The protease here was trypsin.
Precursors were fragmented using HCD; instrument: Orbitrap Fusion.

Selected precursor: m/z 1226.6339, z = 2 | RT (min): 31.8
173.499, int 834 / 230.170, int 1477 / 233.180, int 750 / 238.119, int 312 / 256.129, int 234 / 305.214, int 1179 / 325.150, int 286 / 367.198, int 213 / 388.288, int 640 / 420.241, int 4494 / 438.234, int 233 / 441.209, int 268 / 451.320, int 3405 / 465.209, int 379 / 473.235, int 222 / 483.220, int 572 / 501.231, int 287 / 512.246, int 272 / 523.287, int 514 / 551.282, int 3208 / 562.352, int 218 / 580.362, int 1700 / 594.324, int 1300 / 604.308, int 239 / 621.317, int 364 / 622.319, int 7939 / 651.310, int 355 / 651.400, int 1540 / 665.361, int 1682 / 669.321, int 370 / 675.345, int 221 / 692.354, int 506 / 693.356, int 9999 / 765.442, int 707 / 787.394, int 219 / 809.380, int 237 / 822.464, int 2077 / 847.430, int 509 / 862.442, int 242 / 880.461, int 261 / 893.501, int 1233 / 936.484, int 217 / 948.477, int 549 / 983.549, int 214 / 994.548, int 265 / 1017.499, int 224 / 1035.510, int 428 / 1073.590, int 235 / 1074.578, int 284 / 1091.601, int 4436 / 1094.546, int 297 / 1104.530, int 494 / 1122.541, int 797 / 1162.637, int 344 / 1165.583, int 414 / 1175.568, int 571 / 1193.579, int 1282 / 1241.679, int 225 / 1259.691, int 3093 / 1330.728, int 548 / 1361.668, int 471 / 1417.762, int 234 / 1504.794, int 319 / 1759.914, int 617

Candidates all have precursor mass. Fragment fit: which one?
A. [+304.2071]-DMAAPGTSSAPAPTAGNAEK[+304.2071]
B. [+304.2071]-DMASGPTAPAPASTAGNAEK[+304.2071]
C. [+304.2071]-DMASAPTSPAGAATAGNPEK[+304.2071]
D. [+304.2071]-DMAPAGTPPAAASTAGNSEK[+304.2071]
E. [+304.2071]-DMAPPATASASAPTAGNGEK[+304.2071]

[+304.2071]-DMAAPGTSSAPAPTAGNAEK[+304.2071], choice A.

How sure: confident, 99%
Assigned peaks: y1 +K[+304.2071] = 451.320, y2 +E = 580.362, y3 +A = 651.400, y4 +N = 765.442, y5 +G = 822.464, y6 +A = 893.501, y7 +T = 994.548, y8 +P = 1091.601, y9 +A = 1162.637, y10 +P = 1259.691, y11 +A = 1330.728, y12 +S = 1417.762, y13 +S = 1504.794, y16 +PGT = 1759.914, y16++ = 880.461, b1 +[+304.2071]-D = 420.241, b2 +M = 551.282, b3 +A = 622.319, b4 +A = 693.356, b6 +PG = 847.430, b7 +T = 948.477, b8 +S = 1035.510, b9 +S = 1122.541, b10 +A = 1193.579, b12 +PA = 1361.668, y2-H2O = 562.352, y8-H2O = 1073.590, y8-NH3 = 1074.578, y10-H2O = 1241.679, b3-H2O = 604.308, b4-H2O = 675.345, b8-H2O = 1017.499, b9-H2O = 1104.530, b10-H2O = 1175.568, a2 = 523.287, a3 = 594.324, a4 = 665.361, a9 = 1094.546, a10 = 1165.583, internal-PGT-H2O = 238.119, internal-PGT = 256.129, internal-PAPT = 367.198, internal-PAPTA = 438.234, internal-PTAGN = 441.209, internal-PGTSSA = 501.231, internal-PTAGNA = 512.246, intact tag = 305.214